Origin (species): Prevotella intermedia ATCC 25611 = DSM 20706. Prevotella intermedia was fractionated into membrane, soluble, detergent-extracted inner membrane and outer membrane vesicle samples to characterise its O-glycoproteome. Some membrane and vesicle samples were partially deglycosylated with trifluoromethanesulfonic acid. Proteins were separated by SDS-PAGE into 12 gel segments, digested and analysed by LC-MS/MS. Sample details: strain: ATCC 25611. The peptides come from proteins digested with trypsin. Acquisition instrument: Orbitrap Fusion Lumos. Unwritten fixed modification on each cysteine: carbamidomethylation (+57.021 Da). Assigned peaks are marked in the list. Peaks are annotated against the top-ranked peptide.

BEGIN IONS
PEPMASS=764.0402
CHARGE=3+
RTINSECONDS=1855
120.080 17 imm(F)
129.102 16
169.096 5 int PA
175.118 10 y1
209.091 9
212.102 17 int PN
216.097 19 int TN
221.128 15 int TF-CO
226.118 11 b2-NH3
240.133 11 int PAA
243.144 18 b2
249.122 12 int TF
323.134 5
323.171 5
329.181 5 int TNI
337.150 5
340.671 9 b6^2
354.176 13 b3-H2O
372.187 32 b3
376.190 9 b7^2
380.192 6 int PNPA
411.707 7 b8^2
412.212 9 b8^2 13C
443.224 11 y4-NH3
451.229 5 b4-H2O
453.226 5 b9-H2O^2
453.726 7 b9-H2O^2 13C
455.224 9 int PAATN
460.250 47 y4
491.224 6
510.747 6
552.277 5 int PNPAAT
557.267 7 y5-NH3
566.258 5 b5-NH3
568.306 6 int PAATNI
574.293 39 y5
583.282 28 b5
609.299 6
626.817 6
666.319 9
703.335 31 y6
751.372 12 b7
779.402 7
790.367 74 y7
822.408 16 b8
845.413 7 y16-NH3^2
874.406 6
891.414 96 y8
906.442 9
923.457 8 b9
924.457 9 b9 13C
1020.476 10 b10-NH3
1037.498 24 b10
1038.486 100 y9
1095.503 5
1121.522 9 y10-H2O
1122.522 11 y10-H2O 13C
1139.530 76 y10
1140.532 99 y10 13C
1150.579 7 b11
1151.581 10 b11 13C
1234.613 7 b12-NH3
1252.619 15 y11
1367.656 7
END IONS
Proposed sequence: NKEPNPAATNITFTSENPSTR via the M+1 peak, probability 90%
Formula: C96H153N29O36 | Intensity explained: 91% | Measured neutral mass: 2289.099 Da (M+1 peak)